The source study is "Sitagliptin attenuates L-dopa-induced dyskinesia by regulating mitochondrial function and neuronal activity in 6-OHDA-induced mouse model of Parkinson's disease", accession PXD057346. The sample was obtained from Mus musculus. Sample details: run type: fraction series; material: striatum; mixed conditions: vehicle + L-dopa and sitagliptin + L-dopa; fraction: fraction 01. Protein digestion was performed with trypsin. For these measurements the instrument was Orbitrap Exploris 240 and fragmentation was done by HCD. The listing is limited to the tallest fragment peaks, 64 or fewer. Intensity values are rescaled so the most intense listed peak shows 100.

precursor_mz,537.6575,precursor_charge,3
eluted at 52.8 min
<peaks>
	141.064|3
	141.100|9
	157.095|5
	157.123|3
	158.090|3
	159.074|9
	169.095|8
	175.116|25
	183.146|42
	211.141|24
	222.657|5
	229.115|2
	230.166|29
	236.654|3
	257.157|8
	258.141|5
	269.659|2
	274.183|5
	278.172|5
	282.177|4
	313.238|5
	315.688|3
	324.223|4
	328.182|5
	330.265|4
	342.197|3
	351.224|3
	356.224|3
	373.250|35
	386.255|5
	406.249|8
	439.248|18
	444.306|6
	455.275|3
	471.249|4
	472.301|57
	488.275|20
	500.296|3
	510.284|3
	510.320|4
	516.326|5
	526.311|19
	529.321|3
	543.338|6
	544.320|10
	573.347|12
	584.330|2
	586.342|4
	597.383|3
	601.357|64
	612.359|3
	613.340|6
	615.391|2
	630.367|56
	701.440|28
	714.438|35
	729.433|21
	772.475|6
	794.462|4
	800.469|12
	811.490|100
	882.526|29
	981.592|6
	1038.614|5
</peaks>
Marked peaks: y1 at 175.116; y2 at 274.183; y3 at 373.250; y4 at 488.275; y5 at 601.357; y6 at 714.438; y7 at 811.490; y7^2 at 406.249; y8 at 882.526; y9 at 981.592; y10 at 1038.614; b2 at 472.301; b2^2 at 236.654; b3 at 573.347; b4 at 630.367; b4^2 at 315.688; b5 at 729.433; b6 at 800.469; y1-17 at 158.090; y2-17 at 257.157; y3-17 at 356.224; y4-17 at 471.249; y5-17 at 584.330; y7-17 at 794.462; b2-17 at 455.275; b3-18^2 at 278.172; b4-18 at 612.359; b4-17 at 613.340; a2 at 444.306; a5 at 701.440; a6 at 772.475; TG-18 internal at 141.064; AP-28 internal at 141.100; GV internal at 157.095; TG internal at 159.074; AP internal at 169.095; PI-28 internal at 183.146; PI internal at 211.141; ID internal at 229.115; TGV internal at 258.141; API internal at 282.177; PII internal at 324.223; IDV internal at 328.182; IID internal at 342.197; PIID internal at 439.248; K[+229.1629]TG internal at 516.326; K[+229.1629]TGV internal at 615.391; intact tag at 230.166
Best candidate: NK[+229.1629]TGVAPIIDVVR
Probability correct: 99%
Also possible: none
Formula: C69[13C]4H128N19[15N]O20 | Theoretical neutral mass: 1609.9718 Da | Mass error: -13.1 ppm | Cleavages seen: 11 of 12 | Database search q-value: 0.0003 | From protein: Large ribosomal subunit protein uL15 (Rpl27a, P14115) | Order taken from the database: N1-K2